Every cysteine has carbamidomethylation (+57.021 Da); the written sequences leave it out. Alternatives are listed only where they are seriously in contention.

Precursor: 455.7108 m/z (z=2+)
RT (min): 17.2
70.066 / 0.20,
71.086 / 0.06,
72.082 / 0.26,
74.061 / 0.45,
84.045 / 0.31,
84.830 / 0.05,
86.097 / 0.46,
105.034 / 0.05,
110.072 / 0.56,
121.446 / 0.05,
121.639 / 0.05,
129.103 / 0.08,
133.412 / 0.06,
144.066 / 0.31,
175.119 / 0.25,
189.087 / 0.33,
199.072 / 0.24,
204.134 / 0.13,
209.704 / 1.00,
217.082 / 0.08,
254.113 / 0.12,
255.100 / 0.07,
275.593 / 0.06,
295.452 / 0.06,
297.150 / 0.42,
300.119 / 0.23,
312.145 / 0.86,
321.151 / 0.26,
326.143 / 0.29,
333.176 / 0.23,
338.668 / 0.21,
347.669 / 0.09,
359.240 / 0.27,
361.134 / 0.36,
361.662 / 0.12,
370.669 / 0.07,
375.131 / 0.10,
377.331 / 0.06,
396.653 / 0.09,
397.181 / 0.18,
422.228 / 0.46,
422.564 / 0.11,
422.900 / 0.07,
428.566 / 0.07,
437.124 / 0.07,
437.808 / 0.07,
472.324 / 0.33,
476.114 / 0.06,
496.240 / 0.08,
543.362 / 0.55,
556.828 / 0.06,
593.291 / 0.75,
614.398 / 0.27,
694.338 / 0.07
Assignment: DTTPYEGK
Confidence: firm
Other possibilities: nothing close
Modified residues: none; Formula: C39H59N9O16; Theoretical neutral mass: 909.4080 Da; Share of listed intensity explained: 31%
Peak annotations:
70.066 / 0.20 = imm(P),
71.086 / 0.06 = n/a,
72.082 / 0.26 = n/a,
74.061 / 0.45 = imm(T),
84.045 / 0.31 = imm(E-H2O),
84.830 / 0.05 = n/a,
86.097 / 0.46 = n/a,
105.034 / 0.05 = n/a,
110.072 / 0.56 = n/a,
121.446 / 0.05 = n/a,
121.639 / 0.05 = n/a,
129.103 / 0.08 = y1-H2O,
133.412 / 0.06 = n/a,
144.066 / 0.31 = n/a,
175.119 / 0.25 = n/a,
189.087 / 0.33 = a2,
199.072 / 0.24 = b2-H2O,
204.134 / 0.13 = y2,
209.704 / 1.00 = n/a,
217.082 / 0.08 = b2,
254.113 / 0.12 = n/a,
255.100 / 0.07 = n/a,
275.593 / 0.06 = n/a,
295.452 / 0.06 = n/a,
297.150 / 0.42 = y5²⁺,
300.119 / 0.23 = b3-H2O,
312.145 / 0.86 = n/a,
321.151 / 0.26 = n/a,
326.143 / 0.29 = n/a,
333.176 / 0.23 = y3,
338.668 / 0.21 = y6-H2O²⁺,
347.669 / 0.09 = n/a,
359.240 / 0.27 = n/a,
361.134 / 0.36 = n/a,
361.662 / 0.12 = n/a,
370.669 / 0.07 = n/a,
375.131 / 0.10 = n/a,
377.331 / 0.06 = n/a,
396.653 / 0.09 = n/a,
397.181 / 0.18 = n/a,
422.228 / 0.46 = n/a,
422.564 / 0.11 = n/a,
422.900 / 0.07 = n/a,
428.566 / 0.07 = n/a,
437.124 / 0.07 = n/a,
437.808 / 0.07 = n/a,
472.324 / 0.33 = n/a,
476.114 / 0.06 = n/a,
496.240 / 0.08 = y4,
543.362 / 0.55 = n/a,
556.828 / 0.06 = n/a,
593.291 / 0.75 = y5,
614.398 / 0.27 = n/a,
694.338 / 0.07 = y6

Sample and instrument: Organism of origin: Cupriavidus necator H16. Sample conditions: strain: H16 (DSM 428); genome: GCA_000009285.2; material: whole cells; setting: chemostat steady state; medium: minimal medium, ammonium limitation (fructose carbon source); dilution rate: 0.20 per hour. Digestion was done with trypsin. Tandem mass spectra were obtained on Q Exactive HF by means of HCD fragmentation.